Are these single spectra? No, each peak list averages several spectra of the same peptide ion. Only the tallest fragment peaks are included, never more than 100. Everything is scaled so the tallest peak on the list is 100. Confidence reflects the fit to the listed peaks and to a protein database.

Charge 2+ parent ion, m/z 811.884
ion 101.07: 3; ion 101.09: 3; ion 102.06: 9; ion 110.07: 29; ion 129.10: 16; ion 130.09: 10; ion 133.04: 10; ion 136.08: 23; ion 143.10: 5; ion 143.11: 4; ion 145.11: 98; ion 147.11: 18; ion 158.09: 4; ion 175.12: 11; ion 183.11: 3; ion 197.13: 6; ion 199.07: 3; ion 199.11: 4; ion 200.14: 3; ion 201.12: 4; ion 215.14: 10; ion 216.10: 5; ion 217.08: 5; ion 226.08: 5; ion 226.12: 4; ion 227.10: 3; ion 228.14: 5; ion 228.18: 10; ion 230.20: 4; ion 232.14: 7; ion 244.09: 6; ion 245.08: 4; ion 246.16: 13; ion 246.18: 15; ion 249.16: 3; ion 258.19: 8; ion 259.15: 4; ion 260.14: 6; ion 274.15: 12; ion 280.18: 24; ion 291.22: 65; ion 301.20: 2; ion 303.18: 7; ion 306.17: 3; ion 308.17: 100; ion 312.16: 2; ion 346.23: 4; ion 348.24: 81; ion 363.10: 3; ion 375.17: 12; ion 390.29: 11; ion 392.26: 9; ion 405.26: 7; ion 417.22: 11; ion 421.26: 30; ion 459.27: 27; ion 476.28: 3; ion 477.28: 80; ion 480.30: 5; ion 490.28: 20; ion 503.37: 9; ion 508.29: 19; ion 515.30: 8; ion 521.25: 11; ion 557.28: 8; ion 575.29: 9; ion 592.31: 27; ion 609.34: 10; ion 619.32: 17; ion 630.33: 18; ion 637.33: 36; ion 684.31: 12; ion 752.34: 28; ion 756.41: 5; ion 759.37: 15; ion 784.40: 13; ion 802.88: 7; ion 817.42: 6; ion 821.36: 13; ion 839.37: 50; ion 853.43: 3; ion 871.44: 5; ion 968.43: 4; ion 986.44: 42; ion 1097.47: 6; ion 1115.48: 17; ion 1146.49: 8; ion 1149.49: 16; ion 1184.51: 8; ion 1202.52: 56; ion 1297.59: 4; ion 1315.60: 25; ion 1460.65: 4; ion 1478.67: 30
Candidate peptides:
1) (itraq4)-YISEFSC(cam)DEGK(itraq4)	secure
Share of listed intensity explained: 69%
Backbone bonds with an ion: 10 of 10
Species: Plasmodium falciparum
Annotated peaks: 102.06 (Imm-E), 133.04 (Imm-C(cam)), 136.08 (Imm-Y), 145.11 (intact tag), 183.11 (int(IS-H2O)), 199.07 (int(SE-H2O)), 201.12 (int(IS)), 217.08 (int(SE)), 245.08 (int(DE)), 280.18 (a1), 291.22 (y1), 308.17 (b1), 348.24 (y2), 363.10 (int(SC(cam)D)), 421.26 (b2), 459.27 (y3-H2O), 477.28 (y3), 480.30 (a3), 490.28 (b3-H2O), 508.29 (b3), 575.29 (y4-NH3), 592.31 (y4), 609.34 (a4), 619.32 (b4-H2O), 637.33 (b4), 752.34 (y5), 756.41 (a5), 784.40 (b5), 802.88 (p-H2O²⁺), 821.36 (y6-H2O), 839.37 (y6), 853.43 (b6-H2O), 871.44 (b6), 968.43 (y7-H2O), 986.44 (y7), 1097.47 (y8-H2O), 1115.48 (y8), 1146.49 (b8), 1184.51 (y9-H2O), 1202.52 (y9), 1297.59 (y10-H2O), 1315.60 (y10)

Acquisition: The sample originates from Plasmodium falciparum. The fragments were produced by HCD.